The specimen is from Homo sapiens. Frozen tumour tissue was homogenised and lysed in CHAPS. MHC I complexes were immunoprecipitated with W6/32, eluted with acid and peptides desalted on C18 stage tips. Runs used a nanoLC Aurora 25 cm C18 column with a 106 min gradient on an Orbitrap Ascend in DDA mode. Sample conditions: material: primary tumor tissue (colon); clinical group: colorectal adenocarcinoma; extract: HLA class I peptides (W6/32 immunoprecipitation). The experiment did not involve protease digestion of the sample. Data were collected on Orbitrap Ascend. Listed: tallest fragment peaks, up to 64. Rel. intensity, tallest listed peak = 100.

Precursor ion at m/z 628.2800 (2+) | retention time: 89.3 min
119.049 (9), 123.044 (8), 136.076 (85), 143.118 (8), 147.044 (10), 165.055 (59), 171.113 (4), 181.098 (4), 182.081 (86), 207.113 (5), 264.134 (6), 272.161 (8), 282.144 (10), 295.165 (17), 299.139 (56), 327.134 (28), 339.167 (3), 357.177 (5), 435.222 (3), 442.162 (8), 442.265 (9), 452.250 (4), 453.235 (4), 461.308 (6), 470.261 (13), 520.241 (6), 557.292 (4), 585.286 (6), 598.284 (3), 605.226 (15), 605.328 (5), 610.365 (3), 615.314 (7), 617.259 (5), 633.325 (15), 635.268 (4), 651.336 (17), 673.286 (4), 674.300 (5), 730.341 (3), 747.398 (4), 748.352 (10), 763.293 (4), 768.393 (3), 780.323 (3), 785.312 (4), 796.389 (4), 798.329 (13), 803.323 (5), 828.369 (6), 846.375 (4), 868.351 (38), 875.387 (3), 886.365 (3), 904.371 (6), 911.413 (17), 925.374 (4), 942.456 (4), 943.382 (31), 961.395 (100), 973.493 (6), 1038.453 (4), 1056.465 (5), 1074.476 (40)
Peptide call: YYYDPTTGLY
P(correct): 99%
Other contenders: none
Calculated monoisotopic mass: 1254.5445 Da
Precursor error: +0.8 ppm
Backbone bonds with an ion: 6 of 9
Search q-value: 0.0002
Protein match: RNA-binding protein 5 (RBM5, P52756)
Residues: 470-479
Precursor neutral mass: 1254.545 Da
Residues the ladder does not order: Y3-D4, P5-T6
Annotation: {"961.395": "b8", "182.081": "y1", "136.076": "Imm-Y", "299.139": "a2", "1074.476": "b9", "943.382": "b8-H2O", "327.134": "b2", "911.413": "y8-H2O", "295.165": "y2", "651.336": "y6", "605.226": "b4", "633.325": "y6-H2O", "470.261": "int PTTGL", "748.352": "y7-H2O", "143.118": "int GL-CO", "272.161": "int TGL", "442.162": "int YYD", "904.371": "b7", "357.177": "int PTTG", "1056.465": "b9-H2O", "803.323": "b6", "171.113": "int GL", "785.312": "b6-H2O", "453.235": "y4", "435.222": "y4-H2O", "886.365": "b7-H2O"}